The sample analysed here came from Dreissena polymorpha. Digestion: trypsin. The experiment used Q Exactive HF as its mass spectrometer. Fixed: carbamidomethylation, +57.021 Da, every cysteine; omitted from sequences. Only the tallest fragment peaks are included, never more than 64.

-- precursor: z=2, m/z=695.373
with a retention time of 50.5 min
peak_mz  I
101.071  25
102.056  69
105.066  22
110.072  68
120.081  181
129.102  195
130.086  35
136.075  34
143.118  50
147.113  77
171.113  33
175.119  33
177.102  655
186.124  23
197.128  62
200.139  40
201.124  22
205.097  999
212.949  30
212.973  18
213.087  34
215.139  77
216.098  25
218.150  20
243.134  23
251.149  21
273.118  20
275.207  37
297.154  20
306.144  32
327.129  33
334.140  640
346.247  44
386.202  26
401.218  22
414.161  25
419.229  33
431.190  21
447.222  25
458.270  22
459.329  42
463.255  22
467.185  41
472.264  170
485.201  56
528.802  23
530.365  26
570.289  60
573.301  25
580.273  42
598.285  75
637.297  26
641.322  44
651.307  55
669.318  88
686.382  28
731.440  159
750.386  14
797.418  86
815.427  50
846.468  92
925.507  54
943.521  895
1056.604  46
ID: GFEIPDGGSALAKK (99%)
PTMs: none
Chemical formula: C62H100N16O20
Backbone bonds with an ion: 10 of 13
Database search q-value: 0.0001
Source protein: C1q domain-containing protein (DPMN_163973, A0A9D4EUZ5)
Location: 33-46
Taxon: Dreissena polymorpha
Residues the ladder does not order: G1-F2, G7-S9
Peak assignments:
imm. E 102.06
imm. F 120.08
y1-18 129.10
y1-17 130.09
y1 147.11
a2 177.10
int. AK 200.14
b2 205.10
int. PD 213.09
int. EI-28 215.14
int. GSA 216.10
int. EI 243.13
int. GGSA 273.12
y2 275.21
a3 306.14
int. PDGG 327.13
b3 334.14
y3 346.25
int. PDGGS 414.16
a4 419.23
b4 447.22
y4 459.33
y10-18^2 463.26
y10^2 472.26
int. PDGGSA 485.20
y11^2 528.80
y5 530.37
y8 731.44
y9 846.47
y10-18 925.51
y10 943.52
y11 1056.60